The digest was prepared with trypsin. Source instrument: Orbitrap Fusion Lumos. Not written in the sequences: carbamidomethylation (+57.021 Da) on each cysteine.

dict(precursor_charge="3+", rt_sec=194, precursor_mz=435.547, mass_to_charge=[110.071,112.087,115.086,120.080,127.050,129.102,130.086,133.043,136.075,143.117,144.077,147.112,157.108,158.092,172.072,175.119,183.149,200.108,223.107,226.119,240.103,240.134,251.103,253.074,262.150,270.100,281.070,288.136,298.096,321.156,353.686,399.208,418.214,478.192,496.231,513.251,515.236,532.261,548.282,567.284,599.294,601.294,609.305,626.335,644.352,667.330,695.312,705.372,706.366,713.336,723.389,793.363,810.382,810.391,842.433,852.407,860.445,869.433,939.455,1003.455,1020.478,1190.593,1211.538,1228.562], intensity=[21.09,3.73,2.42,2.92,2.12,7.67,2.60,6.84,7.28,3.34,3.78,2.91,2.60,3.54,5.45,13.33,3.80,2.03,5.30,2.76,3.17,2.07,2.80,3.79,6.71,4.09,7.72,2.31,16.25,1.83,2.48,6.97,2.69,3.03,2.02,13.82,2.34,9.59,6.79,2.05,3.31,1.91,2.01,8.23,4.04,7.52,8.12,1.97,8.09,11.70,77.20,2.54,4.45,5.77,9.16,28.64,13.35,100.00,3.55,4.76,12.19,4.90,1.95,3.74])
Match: NGLCHPLNHSR
Confidence: 0.99
Formula: C53H85N21O16S; Monoisotopic mass: 1303.6204 Da; Backbone bonds with an ion: 10 of 10; Neutral mass: 1303.619 Da
Explained peaks: [(175.12, "y1"), (262.15, "y2"), (399.21, "y3"), (200.11, "y3++"), (513.25, "y4"), (626.34, "y5"), (723.39, "y6"), (860.45, "y7"), (1020.48, "y8"), (567.28, "y9++"), (1190.59, "y10"), (172.07, "b2"), (157.11, "y1-H2O"), (158.09, "y1-NH3"), (609.31, "y5-NH3"), (705.37, "y6-H2O"), (706.37, "y6-NH3"), (353.69, "y6-NH3++"), (842.43, "y7-H2O"), (1003.46, "y8-NH3"), (144.08, "a2"), (270.10, "internal CH-CO"), (298.10, "internal CH"), (110.07, "imm H"), (112.09, "imm R-NH3"), (133.04, "imm C(cam)")]